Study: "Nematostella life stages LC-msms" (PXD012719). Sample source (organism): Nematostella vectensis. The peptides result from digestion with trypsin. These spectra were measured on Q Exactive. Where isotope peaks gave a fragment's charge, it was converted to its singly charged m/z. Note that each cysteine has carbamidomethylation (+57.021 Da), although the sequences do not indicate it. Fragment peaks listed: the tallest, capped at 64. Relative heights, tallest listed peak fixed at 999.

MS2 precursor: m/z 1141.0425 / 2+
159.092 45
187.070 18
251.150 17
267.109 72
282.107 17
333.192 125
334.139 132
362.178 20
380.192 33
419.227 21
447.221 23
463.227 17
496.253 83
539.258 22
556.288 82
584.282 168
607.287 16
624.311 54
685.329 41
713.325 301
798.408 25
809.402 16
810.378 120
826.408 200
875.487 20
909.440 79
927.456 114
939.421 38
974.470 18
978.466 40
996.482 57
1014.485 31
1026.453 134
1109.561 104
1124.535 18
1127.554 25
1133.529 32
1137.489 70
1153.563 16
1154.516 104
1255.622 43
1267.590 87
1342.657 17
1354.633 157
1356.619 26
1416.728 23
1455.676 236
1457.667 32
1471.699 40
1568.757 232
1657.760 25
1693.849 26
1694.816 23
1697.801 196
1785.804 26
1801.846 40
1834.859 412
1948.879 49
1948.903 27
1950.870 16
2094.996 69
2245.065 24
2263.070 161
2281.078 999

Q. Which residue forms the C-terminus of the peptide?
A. The residue is lysine (K).

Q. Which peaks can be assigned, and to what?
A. {"159.092": "Imm-W", "187.070": "b2", "251.150": "IH internal", "267.109": "HE internal", "333.192": "y2", "334.139": "b3", "380.192": "IHE internal", "419.227": "a4", "447.221": "b4", "496.253": "y3", "556.288": "a5", "584.282": "b5", "607.287": "y4-NH3", "624.311": "y4", "685.329": "a6", "713.325": "b6", "798.408": "a7", "810.378": "y6", "826.408": "b7", "909.440": "b8-H2O", "927.456": "b8", "939.421": "y7", "974.470": "y16²⁺", "996.482": "b9-H2O", "1014.485": "b9", "1026.453": "y8", "1109.561": "b10-H2O", "1127.554": "b10", "1137.489": "y9-NH3", "1154.516": "y9", "1255.622": "b11", "1267.590": "y10", "1342.657": "b12", "1354.633": "y11", "1455.676": "y12", "1471.699": "b13", "1568.757": "y13", "1657.760": "b15", "1697.801": "y14", "1785.804": "b16", "1834.859": "y15", "1948.903": "b17", "2094.996": "y17", "2281.078": "p"}

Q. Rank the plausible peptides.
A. ADFIHELTSLQSEGEQYWK [high]

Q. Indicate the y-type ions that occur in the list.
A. y2, y3, y4, y6, y7, y8, y9, y10, y11, y12, y13, y14, y15, y16 and y17.